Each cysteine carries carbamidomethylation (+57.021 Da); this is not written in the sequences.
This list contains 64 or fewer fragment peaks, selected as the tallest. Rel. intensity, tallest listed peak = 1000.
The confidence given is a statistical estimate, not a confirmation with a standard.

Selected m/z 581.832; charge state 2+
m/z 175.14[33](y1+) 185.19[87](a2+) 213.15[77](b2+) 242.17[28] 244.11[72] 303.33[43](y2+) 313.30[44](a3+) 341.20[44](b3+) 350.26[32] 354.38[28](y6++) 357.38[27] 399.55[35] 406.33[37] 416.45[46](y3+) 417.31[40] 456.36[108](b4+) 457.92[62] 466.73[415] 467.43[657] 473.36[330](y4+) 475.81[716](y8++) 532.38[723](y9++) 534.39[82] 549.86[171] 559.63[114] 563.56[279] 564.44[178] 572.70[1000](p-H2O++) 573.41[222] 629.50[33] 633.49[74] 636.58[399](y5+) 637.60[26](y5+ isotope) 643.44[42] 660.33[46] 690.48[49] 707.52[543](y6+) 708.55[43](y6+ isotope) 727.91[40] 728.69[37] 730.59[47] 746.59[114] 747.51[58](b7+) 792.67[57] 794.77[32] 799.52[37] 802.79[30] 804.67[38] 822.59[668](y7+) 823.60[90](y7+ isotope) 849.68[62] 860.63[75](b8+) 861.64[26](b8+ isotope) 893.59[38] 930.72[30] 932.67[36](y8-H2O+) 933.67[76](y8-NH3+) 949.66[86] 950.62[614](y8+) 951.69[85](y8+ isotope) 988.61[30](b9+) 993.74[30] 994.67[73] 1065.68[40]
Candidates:
- VLQDAYGLKR, almost certain, 99%
PTMs: none
Monoisotopic mass: 1161.6506 Da
Bonds covered: 9 of 9
From protein: Aspartate-semialdehyde dehydrogenase (asd, A0A0H3KGC8)
Residues: 137-146
Measured neutral mass: 1161.649 Da
Order not shown by the fragments: none

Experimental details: The sample comes from Staphylococcus aureus subsp. aureus str. Newman. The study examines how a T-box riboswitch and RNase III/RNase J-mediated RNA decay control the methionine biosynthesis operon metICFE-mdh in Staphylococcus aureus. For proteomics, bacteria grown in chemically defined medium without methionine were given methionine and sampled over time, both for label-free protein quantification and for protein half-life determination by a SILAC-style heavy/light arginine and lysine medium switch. Conditions of this sample: strain: Newman; material: cells; medium: chemically defined medium without methionine; treatment: methionine addition after methionine deprivation; dose: 10 mM methionine. Protease for the digest: trypsin. Fragments were measured at unit resolution, so match them within 0.5 m/z.